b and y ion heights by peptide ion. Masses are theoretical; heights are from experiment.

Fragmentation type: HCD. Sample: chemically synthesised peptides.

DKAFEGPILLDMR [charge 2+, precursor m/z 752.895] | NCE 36
175.1190		18 = y1
244.1292		18 = b2
306.1594		100 = y2
315.1663		22 = b3
421.1864		7 = y3
462.2347		3 = b4
534.2704		5 = y4
647.3545		9 = y5
857.4913		25 = y7
914.5128		71 = y8
1043.5554		44 = y9
1190.6238		42 = y10
1261.6609		31 = y11

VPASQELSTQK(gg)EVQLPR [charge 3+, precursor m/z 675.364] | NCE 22
175.1190		2 = y1
197.1284		6 = b2
268.1656		3 = b3
272.1717		16 = y2
355.1976		2 = b4
385.2558		11 = y3
483.2562		1 = b5
492.2853		11 = y7^2
513.3143		14 = y4
556.3146		6 = y8^2
606.8384		7 = y9^2
612.2988		3 = b6
612.3828		14 = y5
642.3331		100 = b11^2
650.3544		5 = y10^2
725.3828		7 = b7
741.4254		20 = y6
756.3887		6 = b13^2
771.4177		6 = y12^2
812.4149		4 = b8
820.4179		4 = b14^2
835.4470		4 = y13^2
876.9600		9 = b15^2
878.9630		10 = y14^2
913.4625		2 = b9
914.4816		22 = y15^2
963.0080		15 = y16^2
983.5632		8 = y7
1041.5211		5 = b10
1299.7015		1 = y10

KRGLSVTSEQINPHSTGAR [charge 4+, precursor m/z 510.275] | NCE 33
175.1190		69 = y1
228.1581		2 = b4^2
246.1561		6 = y2
271.6741		6 = b5^2
285.2033		3 = b2
303.1775		10 = y3
314.6617		41 = y6^2
321.2083		27 = b6^2
342.2248		3 = b3
363.1881		77 = y7^2
371.7321		15 = b7^2
403.8705		2 = y11^3
404.2252		17 = y4
415.2481		9 = b8^2
420.2096		30 = y8^2
432.8812		2 = y12^3
455.3089		15 = b4
466.5638		5 = y13^3
476.7516		28 = y9^2
479.7694		15 = b9^2
491.2572		72 = y5
540.7809		26 = y10^2
542.3409		18 = b5
543.7988		19 = b10^2
600.3408		9 = b11^2
605.3022		37 = y11^2
628.3162		22 = y6
637.3328		24 = y18^3
641.4093		36 = b6
648.8182		47 = y12^2
657.3622		6 = b12^2
699.3420		23 = y13^2
725.3689		100 = y7
742.4570		10 = b7
839.4119		41 = y8
952.4959		10 = y9
958.5316		5 = b9

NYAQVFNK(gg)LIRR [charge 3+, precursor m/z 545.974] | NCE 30
175.1190		4 = y1
278.1135		16 = b2
349.1506		9 = b3
457.2881		2 = y6^2
530.8223		16 = y7^2
580.3566		26 = y8^2
644.3859		72 = y9^2
679.9044		100 = y10^2
761.4361		14 = y11^2

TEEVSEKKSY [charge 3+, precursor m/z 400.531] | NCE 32
182.0812		54 = y1
199.1077		2 = y3^2
231.0975		100 = b2
269.1132		35 = y2
327.6765		2 = y5^2
360.1401		11 = b3
371.1925		68 = y6^2
397.2082		63 = y3
420.7267		34 = y7^2
485.2480		17 = y8^2
525.3031		66 = y4
549.7693		16 = y9^2
654.3457		24 = y5
741.3777		97 = y6
840.4462		21 = y7

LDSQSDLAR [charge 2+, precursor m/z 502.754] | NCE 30
175.1190		10 = y1
229.1183		46 = b2
246.1561		7 = y2
316.1503		7 = b3
345.1825		3 = y6^2
359.2401		23 = y3
388.6985		5 = y7^2
444.2089		1 = b4
474.2671		18 = y4
561.2991		88 = y5
689.3577		26 = y6
776.3897		100 = y7
891.4166		65 = y8

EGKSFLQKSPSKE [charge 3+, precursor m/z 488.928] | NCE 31
148.0604		73 = y1
187.0713		2 = b2
230.6237		6 = y4^2
274.1397		12 = y5^2
276.1554		30 = y2
315.1663		3 = b3
338.1872		14 = y6^2
363.1874		17 = y3
402.2165		7 = y7^2
458.7585		8 = y8^2
459.7558		2 = b8^2
460.2402		100 = y4
503.2718		15 = b9^2
547.2722		95 = y5
575.8088		23 = y10^2
595.3142		7 = b11^2
639.8563		7 = y11^2
659.3617		16 = b12^2
662.3508		17 = b6
668.3670		16 = y12^2
675.3672		52 = y6
790.4094		8 = b7
803.4258		11 = y7
916.5098		3 = y8
918.5043		2 = b8